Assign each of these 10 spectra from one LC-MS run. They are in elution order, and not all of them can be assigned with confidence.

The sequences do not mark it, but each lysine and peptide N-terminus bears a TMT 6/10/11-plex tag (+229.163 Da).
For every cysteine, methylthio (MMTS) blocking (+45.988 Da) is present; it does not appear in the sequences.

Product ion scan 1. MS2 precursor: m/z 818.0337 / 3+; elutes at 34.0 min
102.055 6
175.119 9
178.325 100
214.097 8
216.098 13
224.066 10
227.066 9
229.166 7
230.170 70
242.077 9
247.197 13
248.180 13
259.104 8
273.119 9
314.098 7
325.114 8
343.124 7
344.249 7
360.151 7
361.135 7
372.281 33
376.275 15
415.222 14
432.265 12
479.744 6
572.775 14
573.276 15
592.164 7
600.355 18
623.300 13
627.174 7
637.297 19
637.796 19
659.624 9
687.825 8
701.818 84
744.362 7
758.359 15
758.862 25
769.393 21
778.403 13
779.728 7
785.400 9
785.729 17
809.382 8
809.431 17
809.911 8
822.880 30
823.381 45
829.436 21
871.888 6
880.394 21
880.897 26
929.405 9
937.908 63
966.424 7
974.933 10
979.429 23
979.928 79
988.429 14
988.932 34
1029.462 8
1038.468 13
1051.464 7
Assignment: RSGPSDEGEEEIEDDTVTNGS (98%)
Order not fixed by the main ion series: R1-D6, G8-E9, V17-S21
Peak labels: 102.06 [imm E], 230.17 [cleaved tag], 259.10 [y3-H2O], 273.12 [internal TNG], 360.15 [y4-H2O], 361.14 [y4-NH3], 415.22 [b6²⁺], 479.74 [b7²⁺], 572.78 [b9²⁺], 573.28 [b9²⁺ iso1], 637.30 [b10²⁺], 637.80 [b10²⁺ iso1], 701.82 [b11²⁺], 758.36 [b12²⁺], 758.86 [b12²⁺ iso1], 822.88 [b13²⁺], 823.38 [b13²⁺ iso1], 829.44 [b6], 871.89 [b14-NH3²⁺], 880.39 [b14²⁺], 880.90 [b14²⁺ iso1], 937.91 [b15²⁺], 979.43 [b16-H2O²⁺], 979.93 [b16-NH3²⁺], 988.43 [b16²⁺], 1029.46 [b17-NH3²⁺]

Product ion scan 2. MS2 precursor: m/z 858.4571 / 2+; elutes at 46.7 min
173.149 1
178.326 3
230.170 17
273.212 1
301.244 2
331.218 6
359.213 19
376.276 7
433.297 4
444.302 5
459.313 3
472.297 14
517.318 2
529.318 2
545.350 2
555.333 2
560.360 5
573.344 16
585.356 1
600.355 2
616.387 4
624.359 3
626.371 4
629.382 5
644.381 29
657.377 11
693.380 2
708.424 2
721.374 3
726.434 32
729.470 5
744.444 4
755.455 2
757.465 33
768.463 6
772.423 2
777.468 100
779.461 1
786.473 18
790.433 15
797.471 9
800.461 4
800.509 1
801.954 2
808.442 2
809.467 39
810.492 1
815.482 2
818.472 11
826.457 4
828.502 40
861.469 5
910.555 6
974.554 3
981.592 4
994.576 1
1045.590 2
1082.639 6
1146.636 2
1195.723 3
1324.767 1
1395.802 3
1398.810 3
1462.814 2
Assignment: EITALAPS(+79.97)TM(+15.99)K (98%)
Order not fixed by the main ion series: P7-S8, T9-M10
Peak labels: 230.17 [cleaved tag], 331.22 [a1], 359.21 [b1], 376.28 [y1], 444.30 [a2], 459.31 [y2-CH4SO], 472.30 [b2], 545.35 [a3], 555.33 [b3-H2O], 560.36 [y3-CH4SO], 573.34 [b3], 616.39 [a4], 624.36 [y3], 626.37 [b4-H2O], 644.38 [b4], 693.38 [y4-H3PO4], 729.47 [a5], 757.47 [b5], 790.43 [y5-H3PO4], 800.51 [a6], 809.47 [p-H3PO4²⁺], 810.49 [b6-H2O], 826.46 [p-CH4SO²⁺], 828.50 [b6], 861.47 [y6-H3PO4], 974.55 [y7-H3PO4], 994.58 [b8-H3PO4], 1045.59 [y8-H3PO4], 1146.64 [y9-H3PO4]

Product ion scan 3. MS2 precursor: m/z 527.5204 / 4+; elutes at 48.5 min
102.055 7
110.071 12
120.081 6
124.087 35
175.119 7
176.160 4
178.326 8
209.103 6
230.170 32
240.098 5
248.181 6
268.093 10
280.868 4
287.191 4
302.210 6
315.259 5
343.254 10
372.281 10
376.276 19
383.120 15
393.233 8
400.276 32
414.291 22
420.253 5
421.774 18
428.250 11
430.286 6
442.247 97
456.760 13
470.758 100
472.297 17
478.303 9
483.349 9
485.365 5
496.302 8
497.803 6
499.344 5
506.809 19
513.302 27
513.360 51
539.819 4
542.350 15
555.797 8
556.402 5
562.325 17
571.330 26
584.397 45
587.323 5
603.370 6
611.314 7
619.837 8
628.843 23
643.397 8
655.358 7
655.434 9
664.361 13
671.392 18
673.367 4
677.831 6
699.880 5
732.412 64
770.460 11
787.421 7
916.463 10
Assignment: GILAADES(+79.97)TGS(+79.97)IAKR (85%) or GILAADEST(+79.97)GS(+79.97)IAKR (5%)
Positional isomers that this scan does not fully resolve.
Order not fixed by the main ion series: E7-T9, S11-I12, A13-K14
Peak labels (best match): 102.06 [imm E], 175.12 [y1], 230.17 [cleaved tag], 287.19 [b1], 302.21 [y3²⁺], 372.28 [a2], 400.28 [b2], 421.77 [y6-H3PO4²⁺], 442.25 [y5²⁺], 470.76 [y6²⁺], 472.30 [y7-H3PO4²⁺], 485.37 [a3], 513.36 [b3], 555.80 [y8-H3PO4²⁺], 556.40 [a4], 584.40 [b4], 655.43 [b5], 677.83 [y10-H3PO4²⁺], 770.46 [b6]

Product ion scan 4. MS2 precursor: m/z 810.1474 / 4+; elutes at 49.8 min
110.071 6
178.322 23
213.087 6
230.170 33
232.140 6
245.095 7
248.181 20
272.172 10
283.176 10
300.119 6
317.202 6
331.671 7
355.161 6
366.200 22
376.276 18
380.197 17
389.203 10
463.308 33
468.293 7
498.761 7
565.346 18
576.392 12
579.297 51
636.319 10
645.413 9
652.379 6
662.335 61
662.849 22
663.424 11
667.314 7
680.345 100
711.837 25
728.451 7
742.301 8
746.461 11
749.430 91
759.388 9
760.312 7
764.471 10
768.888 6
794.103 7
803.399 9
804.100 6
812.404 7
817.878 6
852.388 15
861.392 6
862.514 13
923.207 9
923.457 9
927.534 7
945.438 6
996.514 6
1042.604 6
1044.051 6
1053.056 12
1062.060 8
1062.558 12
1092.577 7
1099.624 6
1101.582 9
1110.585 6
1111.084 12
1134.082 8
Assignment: SFDT(+79.97)PPPPM(+15.99)DEKHNYYTSISK (65%) or SFDTPPPPM(+15.99)DEKHNY(+79.97)YTSISK (30%)
Positional isomers that this scan does not fully resolve.
Peak labels (best match): 110.07 [imm H], 230.17 [cleaved tag], 317.20 [b1], 376.28 [y1], 389.20 [internal TSIS], 463.31 [y2], 576.39 [y3], 579.30 [b3], 645.41 [y4-H2O], 662.34 [b4-H3PO4], 663.42 [y4], 742.30 [b4-H2O], 746.46 [y5-H2O], 759.39 [b5-H3PO4], 760.31 [b4], 764.47 [y5], 927.53 [y6], 1134.08 [y15-NH3²⁺]

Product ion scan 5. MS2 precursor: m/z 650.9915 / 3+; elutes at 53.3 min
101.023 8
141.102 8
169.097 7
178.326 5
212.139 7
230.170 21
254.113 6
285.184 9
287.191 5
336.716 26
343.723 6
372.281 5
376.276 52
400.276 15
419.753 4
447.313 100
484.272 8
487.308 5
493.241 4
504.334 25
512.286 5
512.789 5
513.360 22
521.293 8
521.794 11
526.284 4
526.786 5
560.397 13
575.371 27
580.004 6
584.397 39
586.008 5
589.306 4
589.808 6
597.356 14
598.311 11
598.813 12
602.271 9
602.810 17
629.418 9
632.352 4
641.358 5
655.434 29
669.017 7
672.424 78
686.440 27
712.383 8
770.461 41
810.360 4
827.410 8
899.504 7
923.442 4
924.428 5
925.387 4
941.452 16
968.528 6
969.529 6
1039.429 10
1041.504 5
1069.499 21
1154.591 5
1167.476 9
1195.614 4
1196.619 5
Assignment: GILAADES(+79.97)TGS(+79.97)IAK (75%) or GILAADEST(+79.97)GS(+79.97)IAK (25%)
Positional isomers that this scan does not fully resolve.
Peak labels (best match): 230.17 [cleaved tag], 287.19 [b1], 343.72 [y5-H3PO4²⁺], 372.28 [a2], 376.28 [y1], 400.28 [b2], 447.31 [y2], 513.36 [b3], 560.40 [y3], 584.40 [b4], 629.42 [y4-H3PO4], 655.43 [b5], 686.44 [y5-H3PO4], 770.46 [b6], 899.50 [b7], 968.53 [b8-H3PO4], 969.53 [b8-H3PO4 iso1]

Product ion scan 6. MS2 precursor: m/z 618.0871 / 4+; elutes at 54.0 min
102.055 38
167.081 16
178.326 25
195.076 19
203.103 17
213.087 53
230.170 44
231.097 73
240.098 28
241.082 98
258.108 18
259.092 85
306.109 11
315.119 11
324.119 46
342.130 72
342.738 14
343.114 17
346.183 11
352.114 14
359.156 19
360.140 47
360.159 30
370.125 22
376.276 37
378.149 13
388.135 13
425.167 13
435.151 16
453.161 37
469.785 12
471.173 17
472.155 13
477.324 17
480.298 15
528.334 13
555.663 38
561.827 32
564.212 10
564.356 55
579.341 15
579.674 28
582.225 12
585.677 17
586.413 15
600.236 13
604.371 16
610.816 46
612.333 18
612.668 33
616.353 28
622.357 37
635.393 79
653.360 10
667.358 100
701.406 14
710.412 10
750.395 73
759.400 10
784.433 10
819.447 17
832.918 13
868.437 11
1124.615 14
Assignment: LSRQPS(+79.97)IELPSM(+15.99)AVASTK (65%) or LS(+79.97)RQPSIELPSM(+15.99)AVASTK (35%)
Positional isomers that this scan does not fully resolve.
Peak labels (best match): 102.06 [imm E], 230.17 [cleaved tag], 376.28 [y1], 477.32 [y2], 561.83 [b8-H3PO4²⁺], 564.36 [y3], 610.82 [b8²⁺], 616.35 [y10-H2O²⁺], 635.39 [y4], 667.36 [b9²⁺], 710.41 [b11-H3PO4²⁺], 750.40 [b11-H2O²⁺], 759.40 [b11²⁺], 819.45 [b13-H3PO4²⁺], 832.92 [b12²⁺], 868.44 [b13²⁺]

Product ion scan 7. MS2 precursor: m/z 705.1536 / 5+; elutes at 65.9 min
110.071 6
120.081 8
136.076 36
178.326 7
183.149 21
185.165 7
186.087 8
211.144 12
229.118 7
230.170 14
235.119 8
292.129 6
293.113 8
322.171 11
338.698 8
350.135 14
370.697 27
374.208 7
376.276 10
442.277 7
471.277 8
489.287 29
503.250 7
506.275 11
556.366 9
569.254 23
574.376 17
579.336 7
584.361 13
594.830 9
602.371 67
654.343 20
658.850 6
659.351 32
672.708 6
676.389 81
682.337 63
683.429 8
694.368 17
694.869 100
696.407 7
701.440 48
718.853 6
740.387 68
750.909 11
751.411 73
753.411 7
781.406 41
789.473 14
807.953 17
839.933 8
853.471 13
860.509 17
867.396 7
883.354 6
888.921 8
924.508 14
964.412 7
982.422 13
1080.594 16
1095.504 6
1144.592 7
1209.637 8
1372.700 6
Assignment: TT(+79.97)GIVLDSGDGVTHNVPIYEGYALPHAIM(+15.99)R (65%) or T(+79.97)TGIVLDSGDGVTHNVPIYEGYALPHAIM(+15.99)R (20%)
Positional isomers that this scan does not fully resolve.
Peak labels (best match): 110.07 [imm H], 136.08 [imm Y], 230.17 [cleaved tag], 292.13 [internal GYA], 322.17 [y5²⁺], 338.70 [y6-CH4SO²⁺], 350.14 [internal YEG], 370.70 [y6²⁺], 374.21 [internal PIY], 442.28 [y4-CH4SO], 471.28 [b3-H3PO4], 503.25 [internal PIYE], 506.28 [y4], 569.25 [b3], 579.34 [y5-CH4SO], 584.36 [b4-H3PO4], 654.34 [a4], 676.39 [y6-CH4SO], 682.34 [b4], 683.43 [b5-H3PO4], 718.85 [y12²⁺], 740.39 [y6], 753.41 [a5], 781.41 [b5], 789.47 [y7-CH4SO], 839.93 [b15-H3PO4²⁺], 853.47 [y7], 860.51 [y8-CH4SO], 888.92 [b15²⁺], 924.51 [y8], 1080.59 [y10-CH4SO], 1144.59 [y10], 1209.64 [y11-CH4SO], 1372.70 [y12-CH4SO]

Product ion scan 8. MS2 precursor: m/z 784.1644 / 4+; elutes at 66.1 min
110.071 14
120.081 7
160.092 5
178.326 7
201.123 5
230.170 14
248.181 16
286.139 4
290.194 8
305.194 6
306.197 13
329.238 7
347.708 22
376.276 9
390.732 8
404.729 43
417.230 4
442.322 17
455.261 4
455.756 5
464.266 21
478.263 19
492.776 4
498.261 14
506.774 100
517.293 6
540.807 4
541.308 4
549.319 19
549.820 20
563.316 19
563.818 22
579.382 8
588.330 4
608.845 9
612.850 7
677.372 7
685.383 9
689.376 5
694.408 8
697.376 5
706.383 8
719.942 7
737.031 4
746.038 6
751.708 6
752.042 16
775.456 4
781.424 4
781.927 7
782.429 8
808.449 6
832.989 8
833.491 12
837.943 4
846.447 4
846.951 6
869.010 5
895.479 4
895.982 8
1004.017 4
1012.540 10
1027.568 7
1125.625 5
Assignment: VIHDNFGIVEGLMT(+79.97)TVHAITATQK (40%) or VIHDNFGIVEGLMTT(+79.97)VHAITATQK (35%) or VIHDNFGIVEGLMTTVHAIT(+79.97)ATQK (10%) or VIHDNFGIVEGLMTTVHAITAT(+79.97)QK (5%)
Positional isomers that this scan does not fully resolve.
Peak labels (best match): 110.07 [imm H], 120.08 [imm F], 201.12 [internal TV], 230.17 [cleaved tag], 286.14 [internal VEG], 290.19 [b3²⁺], 329.24 [b1], 347.71 [b4²⁺], 376.28 [y1], 404.73 [b5²⁺], 442.32 [b2], 478.26 [b6²⁺], 498.26 [b7-NH3²⁺], 506.77 [b7²⁺], 541.31 [y8-NH3²⁺], 563.32 [b8²⁺], 563.82 [b8²⁺ iso1], 579.38 [b3], 612.85 [b9²⁺], 677.37 [b10²⁺], 694.41 [b4], 808.45 [b5], 1012.54 [b7], 1125.63 [b8]

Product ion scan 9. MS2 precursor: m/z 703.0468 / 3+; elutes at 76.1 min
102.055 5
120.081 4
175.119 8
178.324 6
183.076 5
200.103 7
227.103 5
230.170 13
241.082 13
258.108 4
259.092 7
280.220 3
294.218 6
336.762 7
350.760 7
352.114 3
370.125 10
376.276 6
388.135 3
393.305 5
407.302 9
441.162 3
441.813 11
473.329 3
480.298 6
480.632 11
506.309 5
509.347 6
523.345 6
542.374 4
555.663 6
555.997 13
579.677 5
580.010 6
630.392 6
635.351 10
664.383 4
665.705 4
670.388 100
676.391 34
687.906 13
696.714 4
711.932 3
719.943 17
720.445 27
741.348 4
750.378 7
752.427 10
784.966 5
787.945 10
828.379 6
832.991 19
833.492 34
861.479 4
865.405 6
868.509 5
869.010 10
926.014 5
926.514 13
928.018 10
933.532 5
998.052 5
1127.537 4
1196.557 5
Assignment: KLLS(+79.97)YVDDEAFIR (99%)
Order not fixed by the main ion series: Y5-V6, A10-I12
Peak labels: 102.06 [imm E], 120.08 [imm F], 175.12 [y1], 230.17 [cleaved tag], 294.22 [b1²⁺], 350.76 [b2²⁺], 407.30 [b3²⁺], 441.81 [b4-H3PO4²⁺], 506.31 [y4], 523.35 [b5-H3PO4²⁺], 630.39 [b7-H3PO4²⁺], 635.35 [y5], 670.39 [p-H3PO4³⁺], 687.91 [b8-H3PO4²⁺], 750.38 [y6], 752.43 [b9-H3PO4²⁺], 787.95 [b10-H3PO4²⁺], 861.48 [b11-H3PO4²⁺], 865.41 [y7], 1127.54 [y9], 1196.56 [y10-H3PO4]

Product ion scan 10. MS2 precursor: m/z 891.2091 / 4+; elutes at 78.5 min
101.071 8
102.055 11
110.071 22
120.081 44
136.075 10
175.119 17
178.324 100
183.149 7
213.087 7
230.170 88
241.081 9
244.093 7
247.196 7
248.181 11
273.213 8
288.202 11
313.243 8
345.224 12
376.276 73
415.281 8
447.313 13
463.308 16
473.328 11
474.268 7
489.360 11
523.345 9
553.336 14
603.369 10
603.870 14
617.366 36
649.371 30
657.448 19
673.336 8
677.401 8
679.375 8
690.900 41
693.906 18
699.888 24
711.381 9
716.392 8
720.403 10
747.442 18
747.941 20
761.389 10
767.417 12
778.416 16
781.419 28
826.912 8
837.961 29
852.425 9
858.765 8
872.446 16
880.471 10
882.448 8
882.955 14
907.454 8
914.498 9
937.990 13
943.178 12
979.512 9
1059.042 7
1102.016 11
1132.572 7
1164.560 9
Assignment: IMKPQDFEYIWQNFVEQEEGESK (90%)
Order not fixed by the main ion series: I1-V15, E16-Q17, G20-E21
Peak labels: 101.07 [imm Q], 102.06 [imm E], 120.08 [imm F], 136.08 [imm Y], 230.17 [cleaved tag], 376.28 [y1], 463.31 [y2], 649.37 [y4], 761.39 [y5-NH3], 778.42 [y5], 907.45 [y6], 1164.56 [y8]

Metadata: Sample source (organism): Mus musculus. The digest was prepared with trypsin. Spectra from Orbitrap Fusion Lumos.